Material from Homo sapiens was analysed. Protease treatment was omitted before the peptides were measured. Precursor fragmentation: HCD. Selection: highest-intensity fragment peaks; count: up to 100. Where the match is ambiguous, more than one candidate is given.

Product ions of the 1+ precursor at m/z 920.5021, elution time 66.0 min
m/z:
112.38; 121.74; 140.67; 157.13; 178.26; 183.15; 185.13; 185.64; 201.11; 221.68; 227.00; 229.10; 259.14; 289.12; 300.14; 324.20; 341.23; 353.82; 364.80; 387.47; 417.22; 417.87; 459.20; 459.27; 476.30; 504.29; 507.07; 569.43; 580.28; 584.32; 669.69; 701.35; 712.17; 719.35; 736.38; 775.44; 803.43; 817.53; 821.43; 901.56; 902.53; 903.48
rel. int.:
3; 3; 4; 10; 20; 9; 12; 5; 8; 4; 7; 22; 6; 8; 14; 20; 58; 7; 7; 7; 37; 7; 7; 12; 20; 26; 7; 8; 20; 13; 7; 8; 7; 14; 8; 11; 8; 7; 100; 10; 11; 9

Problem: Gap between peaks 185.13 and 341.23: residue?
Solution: Spacing 156.10 -> arginine (R), residue mass 156.10.

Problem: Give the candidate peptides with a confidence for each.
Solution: ALRYPMAV
Est. probability: 98%
Other candidates: none close

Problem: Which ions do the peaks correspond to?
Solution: 157.13 [a2]; 185.13 [b2]; 300.14 [internal PMA]; 341.23 [b3]; 417.22 [y4]; 476.30 [a4]; 504.29 [b4]; 580.28 [y5]; 584.32 [b5-NH3]; 719.35 [y6-NH3]; 736.38 [y6]; 803.43 [b7]; 903.48 [precursor-NH3]

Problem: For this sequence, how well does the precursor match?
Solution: Error -0.1 ppm vs. calculated m/z 920.5022.

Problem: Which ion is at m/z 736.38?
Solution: For m/z 736.38, the assignment is y6: the last 6 residues (RYPMAV), charge 1+.

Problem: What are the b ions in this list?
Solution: b2, b3, b4 and b7.

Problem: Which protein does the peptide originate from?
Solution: Large ribosomal subunit protein eL36 (RPL36, Q9Y3U8), residues 2 to 9.